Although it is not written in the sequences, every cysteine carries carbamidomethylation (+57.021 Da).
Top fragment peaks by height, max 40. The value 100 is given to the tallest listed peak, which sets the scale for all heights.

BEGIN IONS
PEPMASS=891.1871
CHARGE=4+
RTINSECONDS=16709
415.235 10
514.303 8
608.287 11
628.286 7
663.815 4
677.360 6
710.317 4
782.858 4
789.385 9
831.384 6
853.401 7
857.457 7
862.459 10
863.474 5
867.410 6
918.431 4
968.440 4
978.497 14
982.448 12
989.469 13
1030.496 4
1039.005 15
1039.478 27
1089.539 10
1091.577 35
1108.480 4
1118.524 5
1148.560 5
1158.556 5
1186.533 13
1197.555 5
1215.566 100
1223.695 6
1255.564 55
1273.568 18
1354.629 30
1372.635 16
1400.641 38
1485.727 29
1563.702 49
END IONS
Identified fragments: 789.385: y7 | 918.431: y8 | 989.469: y9 | 1118.524: y10 | 1215.566: y11 | 608.287: y11²⁺ | 1400.641: y13 | 1563.702: y14 | 867.410: y16²⁺ | 1039.005: y19²⁺ | 853.401: b8 | 982.448: b9 | 1039.478: b10 | 1186.533: b11 | 1273.568: b12 | 1372.635: b13 | 1485.727: b14 | 1197.555: y11-H2O | 1030.496: y19-NH3²⁺ | 1255.564: b12-H2O | 628.286: b12-H2O²⁺ | 1354.629: b13-H2O | 415.235: int(PVFA) | 514.303: int(PVFAV)
Proposed peptides: {"TDALVSHEEGFSVLPVFAVYGQPEAEFEHSAAK": "90%"}
Mass error: +2.6 ppm
Cleavages seen: 15 of 32
Observed mass: 3560.719 Da
Residues the ladder does not order: T1-E8, P15-F17, A18-V19, G21-Q22, F27-K33

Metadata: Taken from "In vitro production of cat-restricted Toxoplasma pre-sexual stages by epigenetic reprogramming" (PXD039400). Species listed for the study: Homo sapiens and Toxoplasma gondii RH. The study tests whether the transcription factors AP2XII-1 and AP2XI-2 repress merozoite genes in Toxoplasma tachyzoites. Human fibroblasts were infected with an RH strain in which both factors carry auxin-inducible degrons. The cells were treated with indole-3-acetic acid for 24, 32 or 48 h or mock-treated, and whole-proteome changes were measured in three biological replicates per condition. Sample conditions: strain: RH AP2XII-1 mAID / AP2XI-2 mAID; material: infected human foreskin fibroblast cells; genotype: AP2XII-1 and AP2XI-2 conditional double knockdown (auxin-inducible degron); treatment: indole-3-acetic acid (AP2 depletion); time: 48 h; medium: DMEM with 10% fetal bovine serum. Protease: trypsin. Mass spectrometer used: Q Exactive HF.